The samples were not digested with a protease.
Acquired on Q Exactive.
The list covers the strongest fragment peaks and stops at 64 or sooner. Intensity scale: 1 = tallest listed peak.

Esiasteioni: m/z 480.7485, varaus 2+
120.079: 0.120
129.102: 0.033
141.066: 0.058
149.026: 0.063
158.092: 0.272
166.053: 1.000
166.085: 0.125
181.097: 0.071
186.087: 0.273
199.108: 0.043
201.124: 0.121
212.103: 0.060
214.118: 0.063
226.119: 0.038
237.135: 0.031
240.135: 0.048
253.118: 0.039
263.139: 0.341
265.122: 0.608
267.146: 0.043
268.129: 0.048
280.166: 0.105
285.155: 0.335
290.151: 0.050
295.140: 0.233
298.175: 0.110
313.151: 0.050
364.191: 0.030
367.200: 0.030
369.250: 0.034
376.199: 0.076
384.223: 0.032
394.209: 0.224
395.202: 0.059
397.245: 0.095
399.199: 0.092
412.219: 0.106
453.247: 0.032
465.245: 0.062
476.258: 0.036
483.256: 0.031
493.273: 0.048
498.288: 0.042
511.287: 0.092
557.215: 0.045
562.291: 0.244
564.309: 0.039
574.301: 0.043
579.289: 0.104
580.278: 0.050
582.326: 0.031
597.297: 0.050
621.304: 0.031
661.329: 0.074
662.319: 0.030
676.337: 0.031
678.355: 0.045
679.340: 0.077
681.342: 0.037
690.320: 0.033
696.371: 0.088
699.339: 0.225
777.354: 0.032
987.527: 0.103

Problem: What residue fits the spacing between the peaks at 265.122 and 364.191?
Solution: The difference is 99.069, which corresponds to valine (V), residue mass 99.068.

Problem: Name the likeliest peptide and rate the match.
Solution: NAVNPTVVM(+15.99)
ID confidence: 99%

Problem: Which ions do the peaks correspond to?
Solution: 166.05 y1+; 265.12 y2+; 285.16 b3+; 186.09 b2+; 158.09 a2+; 562.29 y5+; 295.14 internal-NPT-H2O; 201.12 y2-CH4SO+; 298.18 internal-PTV; 412.22 internal-VNPT; 280.17 internal-PTV-H2O; 579.29 b6-H2O+; 397.25 internal-PTVV; 399.20 b4+; 696.37 b7+; 679.34 b7-NH3+; 181.10 internal-PT-H2O; 214.12 internal-VN; 465.25 y4+; 212.10 internal-NP; 597.30 b6+; 580.28 b6-NH3+; 313.15 internal-NPT; 268.13 b3-NH3+; 678.36 b7-H2O+; 267.15 b3-H2O+; 199.11 internal-PT; 676.34 y6+; 364.19 y3+

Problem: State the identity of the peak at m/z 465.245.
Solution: m/z 465.245 is labelled y4+, which refers to the last 4 residues (TVVM), charge 1+.

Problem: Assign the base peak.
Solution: The signal at m/z 166.053 corresponds to y1+, namely the last residue (M), charge 1+.

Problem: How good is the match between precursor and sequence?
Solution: Error in ppm: +8.1 (calculated m/z 480.7446).